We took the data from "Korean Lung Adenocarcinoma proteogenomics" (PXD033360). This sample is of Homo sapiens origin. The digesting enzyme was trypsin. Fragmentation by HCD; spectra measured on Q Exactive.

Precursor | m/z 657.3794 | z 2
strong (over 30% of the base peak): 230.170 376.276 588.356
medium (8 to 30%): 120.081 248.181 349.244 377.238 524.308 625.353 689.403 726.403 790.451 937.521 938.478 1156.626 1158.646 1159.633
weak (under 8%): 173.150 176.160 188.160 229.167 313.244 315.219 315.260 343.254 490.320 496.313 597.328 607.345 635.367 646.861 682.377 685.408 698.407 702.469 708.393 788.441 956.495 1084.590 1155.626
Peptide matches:
1. (tmt)-FFTTPDK(tmt) - very strong
Mods: a TMT 6/10/11-plex tag on the N-terminus and a TMT 6/10/11-plex tag on K7
Error: +0.7 ppm
Matched intensity: 71%
Backbone bonds with an ion: 5 of 6
From protein: Fibroleukin (FGL2, Q14314)
Protein positions: 355-361
Neutral mass: 1312.744 Da
Residues whose order the peaks leave open: P5-D6
Explained peaks:
Imm-F 120.08
tag ion 230.17
a1 349.24
y1 376.28
b1 377.24
a2 496.31
b2 524.31
y3 588.36
b3-H2O 607.35
b3 625.35
y4 689.40
a4 698.41
b4-H2O 708.39
b4 726.40
y5 790.45
y6 937.52
b6 938.48